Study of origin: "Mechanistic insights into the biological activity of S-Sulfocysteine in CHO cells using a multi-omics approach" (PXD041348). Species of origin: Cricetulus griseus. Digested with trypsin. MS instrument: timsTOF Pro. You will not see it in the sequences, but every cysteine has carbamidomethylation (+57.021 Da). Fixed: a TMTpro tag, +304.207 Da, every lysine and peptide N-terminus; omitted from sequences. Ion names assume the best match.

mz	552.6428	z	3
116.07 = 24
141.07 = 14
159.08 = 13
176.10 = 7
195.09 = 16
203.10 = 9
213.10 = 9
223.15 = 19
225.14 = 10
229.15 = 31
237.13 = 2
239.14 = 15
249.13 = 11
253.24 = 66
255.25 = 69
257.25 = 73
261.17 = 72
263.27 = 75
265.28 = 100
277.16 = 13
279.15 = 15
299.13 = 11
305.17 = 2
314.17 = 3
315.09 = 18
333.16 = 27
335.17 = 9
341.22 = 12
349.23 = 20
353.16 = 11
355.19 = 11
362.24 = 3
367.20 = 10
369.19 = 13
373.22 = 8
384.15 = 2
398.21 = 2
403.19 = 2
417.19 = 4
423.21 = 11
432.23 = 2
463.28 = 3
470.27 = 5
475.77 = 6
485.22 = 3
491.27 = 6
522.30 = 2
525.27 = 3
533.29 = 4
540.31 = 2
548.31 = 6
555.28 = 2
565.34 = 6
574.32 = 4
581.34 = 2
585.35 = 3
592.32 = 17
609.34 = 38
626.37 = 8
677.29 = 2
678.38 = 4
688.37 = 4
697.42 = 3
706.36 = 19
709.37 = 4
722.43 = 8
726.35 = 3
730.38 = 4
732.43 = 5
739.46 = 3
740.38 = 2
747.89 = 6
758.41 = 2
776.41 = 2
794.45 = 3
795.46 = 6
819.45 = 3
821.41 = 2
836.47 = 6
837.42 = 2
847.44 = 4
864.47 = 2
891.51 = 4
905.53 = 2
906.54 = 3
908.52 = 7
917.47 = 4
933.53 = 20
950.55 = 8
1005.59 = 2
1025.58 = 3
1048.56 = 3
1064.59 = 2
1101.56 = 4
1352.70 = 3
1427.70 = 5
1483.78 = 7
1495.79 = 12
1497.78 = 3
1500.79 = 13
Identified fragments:
  373.22 y3 +PTR
  626.37 y5 +PR
  739.46 y6 +I
  950.55 y8 +PN
  475.77 y8 2+
  1064.59 y9 +N
  432.23 y11 3+ +ET
  362.24 b1 +G
  491.27 b2 +E
  592.32 b3 +T
  706.36 b4 +N
  917.47 b6 +PN
  609.34 y5-NH3
  722.43 y6-NH3
  836.47 y7-NH3
  933.53 y8-NH3
  574.32 b3-H2O
  463.28 a2
Interpretation: GETNPNIPRPTR
Confidence: highly likely
Formula: C64[13C]7H119N21[15N]2O22 | Share of listed intensity explained: 14% | Bond coverage: 7 of 11 | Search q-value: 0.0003 | Measured neutral mass: 1654.907 Da | Residues the ladder does not order: P5-N6, P8-R9, P10-R12